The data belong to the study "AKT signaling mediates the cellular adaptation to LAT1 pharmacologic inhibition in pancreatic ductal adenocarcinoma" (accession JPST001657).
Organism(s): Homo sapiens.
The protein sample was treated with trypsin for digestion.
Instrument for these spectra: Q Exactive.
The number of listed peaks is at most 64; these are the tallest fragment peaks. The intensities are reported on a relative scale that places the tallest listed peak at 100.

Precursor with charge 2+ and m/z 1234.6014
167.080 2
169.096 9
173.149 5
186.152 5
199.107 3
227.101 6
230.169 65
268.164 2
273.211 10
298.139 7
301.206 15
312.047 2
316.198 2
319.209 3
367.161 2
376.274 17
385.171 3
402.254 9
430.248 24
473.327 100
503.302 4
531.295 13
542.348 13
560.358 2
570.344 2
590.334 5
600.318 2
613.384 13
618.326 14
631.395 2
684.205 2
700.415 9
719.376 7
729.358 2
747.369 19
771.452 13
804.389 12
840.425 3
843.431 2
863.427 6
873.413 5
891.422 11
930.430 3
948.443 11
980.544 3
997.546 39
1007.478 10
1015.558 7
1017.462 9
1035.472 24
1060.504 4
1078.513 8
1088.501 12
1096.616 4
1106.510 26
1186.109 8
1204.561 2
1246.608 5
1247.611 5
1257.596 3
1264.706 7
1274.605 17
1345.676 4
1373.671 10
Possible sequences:
  [TMT6plex]-AETSEGSGSAPAVPEASAS[Phospho]PK[TMT6plex], 0.60
  [TMT6plex]-AETSEGSGSAPAVPEAS[Phospho]ASPK[TMT6plex], 0.40
These differ only in where the modification sits.
Source protein: Methyl-CpG-binding protein 2 (MECP2, P51608); Taxon: Homo sapiens
Peak assignments for the leading candidate: [(169.096, "int. AP"), (199.107, "int. PE-CO"), (227.101, "int. PE"), (230.169, "tag ion"), (268.164, "int. PAV"), (273.211, "a1"), (298.139, "int. PEA"), (301.206, "b1"), (376.274, "y1"), (385.171, "int. PEAS"), (402.254, "a2"), (430.248, "b2"), (473.327, "y2"), (503.302, "a3"), (531.295, "b3"), (542.348, "y3-H3PO4"), (590.334, "a4"), (600.318, "b4-H2O"), (613.384, "y4-H3PO4"), (618.326, "b4"), (700.415, "y5-H3PO4"), (719.376, "a5"), (729.358, "b5-H2O"), (747.369, "b5"), (771.452, "y6-H3PO4"), (804.389, "b6"), (863.427, "a7"), (873.413, "b7-H2O"), (891.422, "b7"), (930.430, "b8-H2O"), (948.443, "b8"), (997.546, "y8-H3PO4"), (1007.478, "a9"), (1017.462, "b9-H2O"), (1035.472, "b9"), (1078.513, "a10"), (1088.501, "b10-H2O"), (1096.616, "y9-H3PO4"), (1106.510, "b10"), (1246.608, "a12"), (1247.611, "y10-H2O"), (1264.706, "y11-H3PO4"), (1274.605, "b12"), (1345.676, "a13"), (1373.671, "b13")]